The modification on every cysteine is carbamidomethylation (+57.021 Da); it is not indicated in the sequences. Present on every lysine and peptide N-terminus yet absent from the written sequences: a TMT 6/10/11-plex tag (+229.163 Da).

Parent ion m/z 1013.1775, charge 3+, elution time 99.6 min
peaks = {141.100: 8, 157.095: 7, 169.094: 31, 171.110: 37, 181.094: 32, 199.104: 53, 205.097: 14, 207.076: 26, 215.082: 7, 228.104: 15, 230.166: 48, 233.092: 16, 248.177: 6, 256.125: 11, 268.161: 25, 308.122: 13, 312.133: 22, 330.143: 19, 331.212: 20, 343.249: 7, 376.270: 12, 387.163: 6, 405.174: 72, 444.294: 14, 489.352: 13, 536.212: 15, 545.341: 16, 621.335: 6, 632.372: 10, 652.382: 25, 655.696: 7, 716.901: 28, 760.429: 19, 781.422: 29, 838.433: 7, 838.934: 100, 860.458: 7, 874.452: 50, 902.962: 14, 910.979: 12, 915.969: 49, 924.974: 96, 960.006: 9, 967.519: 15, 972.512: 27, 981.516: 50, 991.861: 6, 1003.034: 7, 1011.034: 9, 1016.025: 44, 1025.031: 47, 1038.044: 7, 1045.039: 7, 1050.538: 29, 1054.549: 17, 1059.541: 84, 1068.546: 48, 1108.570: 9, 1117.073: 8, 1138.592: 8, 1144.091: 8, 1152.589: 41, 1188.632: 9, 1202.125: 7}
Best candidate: TITSQWKEEDATLSSPAVVMPTMG (99%)
Modified residues: only the fixed ones | Theoretical neutral mass: 3036.5554 Da | Mass error: -14.7 ppm | Explained intensity: 83% | Bond coverage: 21 of 23 | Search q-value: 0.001 | Protein match: Methylmalonate-semialdehyde/malonate-semialdehyde dehydrogenase [acylating], mitochondrial (Aldh6a1, Q9EQ20) | Protein positions: 511-534 | Species: Mus musculus | Neutral mass: 3036.511 Da | Specificity: one end was not made by the enzyme | Order not shown by the fragments: W6-K7, M23-G24
Peak assignments:
- b10^2, 838.934
- b12^2, 924.974
- b15-H2O^2, 1059.541
- y4, 405.174
- int(PT), 199.104
- b13^2, 981.516
- b11^2, 874.452
- b12-H2O^2, 915.969
- whole tag, 230.166
- b15^2, 1068.546
- b14^2, 1025.031
- b14-H2O^2, 1016.025
- b17^2, 1152.589
- int(AV), 171.110
- int(PT-H2O), 181.094
- int(PA), 169.094
- b9^2, 781.422
- b8^2, 716.901
- b13-H2O^2, 972.512
- y2, 207.076
- b7^2, 652.382
- int(PAV), 268.161
- int(MPT-H2O), 312.133
- b1, 331.212
- b5, 760.429
- int(MPT), 330.143
- int(TM), 233.092
- b3, 545.341
- y5, 536.212
- b2, 444.294
- int(TM-CO), 205.097
- y3, 308.122
- int(SPA), 256.125
- b4, 632.372
- int(PA-CO), 141.100
- b16^2, 1117.073
- int(TM-H2O), 215.082
- b18^2, 1202.125
- y4-H2O, 387.163

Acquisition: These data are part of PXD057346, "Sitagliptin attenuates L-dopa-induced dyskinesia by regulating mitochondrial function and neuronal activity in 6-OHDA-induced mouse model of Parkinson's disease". Organism(s): Mus musculus. Sample conditions: run type: fraction series; material: striatum; mixed conditions: vehicle + L-dopa and sitagliptin + L-dopa; fraction: fraction 05. Enzyme: trypsin. The measurements used Orbitrap Exploris 240 as the mass spectrometer and HCD for fragmentation.